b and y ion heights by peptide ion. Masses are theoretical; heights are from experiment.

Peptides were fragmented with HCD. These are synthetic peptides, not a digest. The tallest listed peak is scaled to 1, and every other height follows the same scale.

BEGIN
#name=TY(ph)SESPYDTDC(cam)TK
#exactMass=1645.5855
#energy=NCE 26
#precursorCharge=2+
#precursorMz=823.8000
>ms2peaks
147.113 0.020 (y1)
248.160 0.030 (y2)
345.085 0.610 (b2)
408.191 0.030 (y3)
432.117 0.160 (b3)
523.218 0.030 (y4)
561.159 0.180 (b4)
624.266 0.110 (y5)
648.191 0.190 (b5)
739.293 0.140 (y6)
902.356 0.030 (y7)
999.409 1.000 (y8)
1086.441 0.420 (y9)
1215.483 0.090 (y10)
1302.515 0.380 (y11)
END

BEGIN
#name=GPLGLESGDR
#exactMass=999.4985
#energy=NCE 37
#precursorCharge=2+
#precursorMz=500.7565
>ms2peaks
155.081 0.720 (b2)
175.119 0.280 (y1)
268.166 0.070 (b3)
325.187 0.060 (b4)
347.167 0.040 (y3)
434.199 0.290 (y4)
472.246 0.020 (y9^2+)
563.242 0.280 (y5)
676.326 0.220 (y6)
733.348 1.000 (y7)
846.432 0.400 (y8)
END

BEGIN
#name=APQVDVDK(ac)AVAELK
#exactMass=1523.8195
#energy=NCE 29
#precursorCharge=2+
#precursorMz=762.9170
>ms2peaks
169.097 0.310 (b2)
297.156 0.500 (b3)
396.224 0.610 (b4)
511.251 0.460 (b5)
610.320 0.450 (b6)
678.872 0.060 (y12^2+)
725.346 0.290 (b7)
727.398 1.000 (y13^2+)
800.488 0.190 (y7)
915.515 0.420 (y8)
1014.583 0.320 (y9)
1129.610 0.950 (y10)
1228.678 0.710 (y11)
1356.737 0.300 (y12)
END

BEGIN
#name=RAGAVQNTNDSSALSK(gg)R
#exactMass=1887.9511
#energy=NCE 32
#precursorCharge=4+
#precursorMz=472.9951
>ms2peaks
175.119 0.110 (y1)
228.140 0.030 (b5^2+)
252.648 0.040 (y3^2+)
285.167 0.050 (b3)
292.169 0.030 (b6^2+)
309.190 0.060 (y4^2+)
356.204 1.000 (b4)
399.714 0.050 (b8^2+)
417.257 0.140 (y2)
431.741 0.020 (y7^2+)
455.272 0.940 (b5)
504.289 0.890 (y3)
514.249 0.020 (b10^2+)
546.276 0.030 (y9^2+)
583.331 0.350 (b6)
596.799 0.050 (y10^2+)
617.373 0.520 (y4)
636.800 0.030 (b13^2+)
688.410 0.310 (y5)
697.374 0.130 (b7)
775.442 0.320 (y6)
798.422 0.030 (b8)
862.474 0.270 (y7)
977.501 0.160 (y8)
1091.544 0.090 (y9)
END

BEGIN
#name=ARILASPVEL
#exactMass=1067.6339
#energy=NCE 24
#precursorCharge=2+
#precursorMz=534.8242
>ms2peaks
132.102 0.210 (y1)
261.145 0.210 (y2)
306.695 0.010 (b6^2+)
341.230 0.060 (b3)
355.221 0.320 (b7^2+)
404.756 0.140 (b8^2+)
454.314 0.050 (b4)
457.266 0.150 (y4)
469.277 0.320 (b9^2+)
525.351 0.150 (b5)
544.298 0.060 (y5)
612.383 0.440 (b6)
808.504 1.000 (b8)
937.547 0.400 (b9)
END

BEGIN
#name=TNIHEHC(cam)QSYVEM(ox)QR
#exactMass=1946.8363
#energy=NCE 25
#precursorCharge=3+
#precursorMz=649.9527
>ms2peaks
175.119 0.016 (y1)
216.098 0.564 (b2)
303.178 0.048 (y2)
329.182 0.081 (b3)
339.666 0.032 (y5^2+)
366.675 0.016 (b6^2+)
421.197 0.065 (y6^2+)
446.690 0.242 (b7^2+)
450.213 0.129 (y3)
466.241 0.097 (b4)
510.719 0.774 (b8^2+)
528.743 0.048 (y8^2+)
554.235 0.807 (b9^2+)
579.255 0.613 (y4)
595.283 0.081 (b5)
608.758 0.323 (y9^2+)
635.767 0.597 (b10^2+)
677.287 0.177 (y10^2+)
678.324 0.791 (y5)
685.301 0.387 (b11^2+)
732.342 0.290 (b6)
741.809 0.290 (y11^2+)
749.823 0.129 (b12^2+)
810.338 1.000 (y12^2+)
823.340 0.065 (b13^2+)
841.387 0.452 (y6)
866.880 0.677 (y13^2+)
892.373 0.097 (b7)
923.902 0.048 (y14^2+)
928.419 0.548 (y7)
1020.432 0.032 (b8)
1056.478 0.129 (y8)
1107.464 0.048 (b9)
1216.509 0.032 (y9)
END

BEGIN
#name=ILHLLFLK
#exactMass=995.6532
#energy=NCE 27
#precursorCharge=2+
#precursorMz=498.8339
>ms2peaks
147.113 0.430 (y1)
227.175 0.160 (b2)
260.197 0.120 (y2)
364.234 0.190 (b3)
385.750 1.000 (y6^2+)
442.292 0.310 (y7^2+)
520.349 0.190 (y4)
633.433 0.250 (y5)
737.471 0.180 (b6)
770.492 0.580 (y6)
850.555 0.140 (b7)
END

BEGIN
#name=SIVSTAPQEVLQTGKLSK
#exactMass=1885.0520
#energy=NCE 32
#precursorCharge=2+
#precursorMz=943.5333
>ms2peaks
147.113 0.050 (y1)
201.123 0.610 (b2)
234.145 0.110 (y2)
300.192 0.310 (b3)
347.229 0.090 (y3)
387.224 0.060 (b4)
475.324 0.030 (y4)
488.271 0.020 (b5)
532.345 0.120 (y5)
559.309 0.030 (b6)
615.856 0.020 (y11^2+)
633.393 0.210 (y6)
656.361 0.020 (b7)
664.383 0.440 (y12^2+)
699.901 0.110 (y13^2+)
750.425 0.050 (y14^2+)
761.452 0.140 (y7)
793.941 0.060 (y15^2+)
843.475 0.050 (y16^2+)
874.536 0.200 (y8)
913.463 0.010 (b9)
973.604 0.110 (y9)
1102.647 0.110 (y10)
1230.705 0.040 (y11)
1327.758 1.000 (y12)
1354.721 0.010 (b13)
1398.795 0.160 (y13)
1499.843 0.050 (y14)
1586.875 0.120 (y15)
1685.943 0.020 (y16)
END